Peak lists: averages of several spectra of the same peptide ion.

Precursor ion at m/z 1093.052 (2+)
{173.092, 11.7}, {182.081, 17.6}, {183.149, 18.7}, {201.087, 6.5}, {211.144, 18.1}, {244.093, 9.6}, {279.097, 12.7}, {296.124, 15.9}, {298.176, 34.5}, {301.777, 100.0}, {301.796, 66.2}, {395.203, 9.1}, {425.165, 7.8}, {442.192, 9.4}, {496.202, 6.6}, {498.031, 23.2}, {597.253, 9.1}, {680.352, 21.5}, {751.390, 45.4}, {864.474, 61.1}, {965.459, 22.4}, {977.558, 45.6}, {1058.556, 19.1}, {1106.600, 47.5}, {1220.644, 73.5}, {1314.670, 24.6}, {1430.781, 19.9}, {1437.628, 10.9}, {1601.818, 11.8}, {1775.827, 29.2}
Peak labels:
ion	m/z
y1 +Y	182.081
y2 +N	296.124
y3 +E	425.165
y4 +A	496.202
y5 +T	597.253
y9	965.459
b6	680.352
b7 +A	751.390
b8 +L	864.474
b9 +L	977.558
b10 +E	1106.600
b11 +N	1220.644
b13 +PI	1430.781
y2-NH3	279.097
int(TA)	173.092
int(PI-CO)	183.149
int(AE)	201.087
int(PI)	211.144
int(EN)	244.093
What it could be:
1) LGLHC[Carbamidomethyl]VALLENPIGTTAENY: 99%
Mods: carbamidomethylation on C5
Molecular formula: C96H153N25O31S
Calculated mass: 2184.0885 Da
Intensity explained: 58%
Backbone bonds with an ion: 12 of 19
Organism: Escherichia coli

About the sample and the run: Biological source: Escherichia coli. Dissociation method: HCD.